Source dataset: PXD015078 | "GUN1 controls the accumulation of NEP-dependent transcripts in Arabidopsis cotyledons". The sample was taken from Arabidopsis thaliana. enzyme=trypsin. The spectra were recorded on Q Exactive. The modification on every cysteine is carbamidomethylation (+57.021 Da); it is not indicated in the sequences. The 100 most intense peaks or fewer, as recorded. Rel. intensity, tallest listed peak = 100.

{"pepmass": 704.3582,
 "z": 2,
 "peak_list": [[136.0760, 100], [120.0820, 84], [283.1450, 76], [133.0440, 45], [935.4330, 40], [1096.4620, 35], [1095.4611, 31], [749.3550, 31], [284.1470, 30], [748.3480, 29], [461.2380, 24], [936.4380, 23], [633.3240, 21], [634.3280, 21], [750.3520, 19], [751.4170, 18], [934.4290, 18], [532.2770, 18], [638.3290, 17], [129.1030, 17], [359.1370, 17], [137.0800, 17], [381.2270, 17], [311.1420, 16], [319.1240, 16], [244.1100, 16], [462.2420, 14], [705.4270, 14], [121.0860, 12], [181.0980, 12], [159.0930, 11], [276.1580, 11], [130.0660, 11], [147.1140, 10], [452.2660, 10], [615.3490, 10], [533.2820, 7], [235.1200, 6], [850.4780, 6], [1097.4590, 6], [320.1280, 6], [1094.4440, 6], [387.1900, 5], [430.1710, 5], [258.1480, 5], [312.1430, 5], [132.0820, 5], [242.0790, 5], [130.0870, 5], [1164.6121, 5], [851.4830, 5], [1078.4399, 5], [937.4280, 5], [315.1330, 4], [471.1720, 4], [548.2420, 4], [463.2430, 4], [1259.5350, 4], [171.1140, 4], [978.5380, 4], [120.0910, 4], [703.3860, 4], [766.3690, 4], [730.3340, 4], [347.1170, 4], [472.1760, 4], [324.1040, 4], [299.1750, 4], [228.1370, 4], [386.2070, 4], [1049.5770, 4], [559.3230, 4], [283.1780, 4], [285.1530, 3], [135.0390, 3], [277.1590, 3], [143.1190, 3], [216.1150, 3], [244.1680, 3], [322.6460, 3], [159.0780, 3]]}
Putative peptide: GWDAQVLGEAPHK
Assignment confidence: 99%
Other possibilities: nothing close
PTMs: none; Elemental formula: C63H94N18O19; Calculated monoisotopic mass: 1406.6943 Da; Precursor mass error: +5.4 ppm; Share of listed intensity explained: 15%; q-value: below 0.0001; Precursor neutral mass: 1406.702 Da; Order not fixed by the main ion series: G1-W2, G8-E9, P11-H12
Fragment ions: 129.1030: y1-H2O; 130.0870: y1-NH3; 147.1140: y1; 159.0930: W immonium; 216.1150: a2; 244.1100: b2; 359.1370: b3; 381.2270: y3; 430.1710: b4; 452.2660: y4; 638.3290: y6; 751.4170: y7; 850.4780: y8; 851.4830: y8 isotope; 978.5380: y9; 1049.5770: y10; 1164.6121: y11